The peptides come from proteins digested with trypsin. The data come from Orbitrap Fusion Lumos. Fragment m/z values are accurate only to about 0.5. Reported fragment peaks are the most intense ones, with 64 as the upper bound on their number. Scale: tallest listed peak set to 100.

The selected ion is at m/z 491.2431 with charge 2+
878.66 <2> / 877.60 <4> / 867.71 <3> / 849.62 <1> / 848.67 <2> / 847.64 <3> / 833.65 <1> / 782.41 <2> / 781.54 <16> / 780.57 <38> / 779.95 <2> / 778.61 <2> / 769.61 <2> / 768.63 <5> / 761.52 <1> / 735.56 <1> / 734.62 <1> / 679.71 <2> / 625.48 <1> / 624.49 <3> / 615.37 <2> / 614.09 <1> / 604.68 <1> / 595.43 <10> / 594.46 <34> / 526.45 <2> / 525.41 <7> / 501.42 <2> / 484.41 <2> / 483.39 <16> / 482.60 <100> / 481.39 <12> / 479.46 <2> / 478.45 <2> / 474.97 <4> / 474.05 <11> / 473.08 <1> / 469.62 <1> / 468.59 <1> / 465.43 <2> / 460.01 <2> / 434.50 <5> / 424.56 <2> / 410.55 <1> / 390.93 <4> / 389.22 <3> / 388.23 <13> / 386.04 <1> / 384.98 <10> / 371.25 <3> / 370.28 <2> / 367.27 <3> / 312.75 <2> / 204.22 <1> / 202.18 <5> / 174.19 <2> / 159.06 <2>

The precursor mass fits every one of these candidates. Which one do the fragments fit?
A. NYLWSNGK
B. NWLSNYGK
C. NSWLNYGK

C, sequence NSWLNYGK.

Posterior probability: 99%
Matched peaks: 482.60 [precursor-H2O 2+] | 780.57 [y6] | 594.46 [y5] | 781.54 [y6 13C] | 388.23 [b3] | 481.39 [y4] | 595.43 [y5 13C] | 434.50 [y7 2+] | 202.18 [b2] | 390.93 [y6 2+] | 371.25 [b3-NH3] | 367.27 [y3] | 389.22 [b3 13C] | 370.28 [b3-H2O] | 615.37 [b5] | 159.06 [imm. W]